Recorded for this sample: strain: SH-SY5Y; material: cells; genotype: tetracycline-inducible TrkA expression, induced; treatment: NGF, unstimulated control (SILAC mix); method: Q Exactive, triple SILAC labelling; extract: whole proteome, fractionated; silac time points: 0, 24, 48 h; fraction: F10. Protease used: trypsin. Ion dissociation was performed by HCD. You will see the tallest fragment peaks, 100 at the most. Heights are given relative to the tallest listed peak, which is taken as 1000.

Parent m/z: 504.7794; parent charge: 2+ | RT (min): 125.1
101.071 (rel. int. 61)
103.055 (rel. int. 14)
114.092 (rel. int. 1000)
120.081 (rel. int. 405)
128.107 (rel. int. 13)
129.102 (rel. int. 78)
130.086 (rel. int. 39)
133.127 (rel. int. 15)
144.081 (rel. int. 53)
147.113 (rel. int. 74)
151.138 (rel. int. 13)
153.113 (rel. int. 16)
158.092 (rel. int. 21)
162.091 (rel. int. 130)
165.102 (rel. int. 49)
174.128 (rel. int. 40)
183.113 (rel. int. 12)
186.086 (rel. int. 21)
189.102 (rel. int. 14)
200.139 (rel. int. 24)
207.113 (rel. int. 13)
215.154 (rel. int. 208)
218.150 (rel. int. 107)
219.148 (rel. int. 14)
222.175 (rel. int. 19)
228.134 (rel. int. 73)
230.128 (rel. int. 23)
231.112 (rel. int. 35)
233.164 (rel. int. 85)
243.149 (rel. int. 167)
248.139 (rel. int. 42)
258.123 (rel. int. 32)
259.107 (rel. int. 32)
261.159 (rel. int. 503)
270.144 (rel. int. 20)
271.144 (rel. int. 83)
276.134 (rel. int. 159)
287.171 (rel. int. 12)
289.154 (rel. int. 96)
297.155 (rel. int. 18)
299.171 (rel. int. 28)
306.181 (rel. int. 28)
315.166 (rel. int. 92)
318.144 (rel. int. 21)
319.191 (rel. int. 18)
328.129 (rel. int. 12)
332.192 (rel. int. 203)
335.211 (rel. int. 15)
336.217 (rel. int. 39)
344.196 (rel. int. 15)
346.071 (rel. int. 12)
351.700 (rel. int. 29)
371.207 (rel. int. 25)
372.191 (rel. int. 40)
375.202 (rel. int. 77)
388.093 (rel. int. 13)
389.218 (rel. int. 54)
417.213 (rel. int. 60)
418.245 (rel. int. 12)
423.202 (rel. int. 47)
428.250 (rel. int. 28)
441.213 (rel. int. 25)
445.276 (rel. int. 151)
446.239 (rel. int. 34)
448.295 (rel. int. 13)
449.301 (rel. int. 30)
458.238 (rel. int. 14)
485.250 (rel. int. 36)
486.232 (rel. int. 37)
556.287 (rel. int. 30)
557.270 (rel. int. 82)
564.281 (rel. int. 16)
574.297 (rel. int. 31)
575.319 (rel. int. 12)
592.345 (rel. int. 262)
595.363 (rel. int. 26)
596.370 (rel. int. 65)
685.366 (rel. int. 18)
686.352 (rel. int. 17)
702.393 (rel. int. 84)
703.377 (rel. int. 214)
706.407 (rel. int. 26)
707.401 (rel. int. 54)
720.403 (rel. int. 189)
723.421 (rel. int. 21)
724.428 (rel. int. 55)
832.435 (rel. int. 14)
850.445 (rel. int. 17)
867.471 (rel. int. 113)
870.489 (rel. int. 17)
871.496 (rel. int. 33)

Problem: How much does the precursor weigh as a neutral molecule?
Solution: 1007.544 Da, the result of (m/z minus 1.00728) times 2.

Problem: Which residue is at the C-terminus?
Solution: K = lysine.

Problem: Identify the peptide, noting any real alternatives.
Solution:
* [+42.0106]-VFQFLNAK (confidence 99%)

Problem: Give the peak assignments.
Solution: 147.113 (y1) | 218.150 (y2) | 332.192 (y3) | 445.276 (y4) | 592.345 (y5) | 720.403 (y6) | 867.471 (y7) | 289.154 (b2) | 417.213 (b3) | 564.281 (b4) | 129.102 (y1-H2O) | 130.086 (y1-NH3) | 200.139 (y2-H2O) | 315.166 (y3-NH3) | 428.250 (y4-NH3) | 575.319 (y5-NH3) | 703.377 (y6-NH3) | 850.445 (y7-NH3) | 271.144 (b2-H2O) | 114.092 (a1) | 261.159 (a2) | 389.218 (a3) | 158.092 (int(NA-CO)) | 186.086 (int(NA)) | 228.134 (int(LN)) | 248.139 (int(FQ-CO)) | 276.134 (int(FQ)) | 299.171 (int(LNA)) | 375.202 (int(FLN)) | 423.202 (int(FQF)) | 446.239 (int(FLNA)) | 101.071 (Q immonium) | 120.081 (F immonium)

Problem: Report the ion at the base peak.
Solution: For m/z 114.092, the assignment is a1: the first residue (V), charge 1+, minus CO.

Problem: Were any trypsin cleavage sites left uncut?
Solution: It has none.

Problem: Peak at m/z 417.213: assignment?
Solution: It is b3 at m/z 417.213: the first 3 residues (VFQ), charge 1+.

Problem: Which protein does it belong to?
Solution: Large ribosomal subunit protein eL24 (RPL24, P83731), residues 28 to 35.